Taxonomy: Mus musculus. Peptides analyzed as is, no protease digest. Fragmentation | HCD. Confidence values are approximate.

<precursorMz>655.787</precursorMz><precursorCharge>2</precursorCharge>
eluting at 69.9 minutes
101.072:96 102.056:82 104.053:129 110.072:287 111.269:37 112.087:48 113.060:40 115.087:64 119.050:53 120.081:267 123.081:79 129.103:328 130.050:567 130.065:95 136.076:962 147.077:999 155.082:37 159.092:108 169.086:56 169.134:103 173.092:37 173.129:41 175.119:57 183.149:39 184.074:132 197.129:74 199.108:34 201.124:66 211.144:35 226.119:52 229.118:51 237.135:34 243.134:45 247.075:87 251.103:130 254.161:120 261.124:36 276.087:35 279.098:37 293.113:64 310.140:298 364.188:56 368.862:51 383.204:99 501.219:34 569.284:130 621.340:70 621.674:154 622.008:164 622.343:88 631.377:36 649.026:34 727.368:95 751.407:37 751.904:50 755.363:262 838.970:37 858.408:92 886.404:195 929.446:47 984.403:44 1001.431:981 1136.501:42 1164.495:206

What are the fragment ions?
147.077 y1 +Q
310.140 y2 +Y
254.161 b2 +RP
383.204 b3 +E
569.284 b4 +W
755.363 b5 +W
886.404 b6 +M
1001.431 b7 +D
501.219 b7 2+
1164.495 b8 +Y
130.050 y1-NH3
293.113 y2-NH3
237.135 b2-NH3
984.403 b7-NH3
727.368 a5
858.408 a6
1136.501 a8
247.075 internal MD
251.103 internal DY-CO
279.098 internal DY
101.072 imm(Q)
102.056 imm(E)
104.053 imm(M)
112.087 imm(R-NH3)
136.076 imm(Y)
159.092 imm(W)

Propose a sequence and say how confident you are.
RPEWWMDYQ
Certainty: 99%
Other contenders: n/a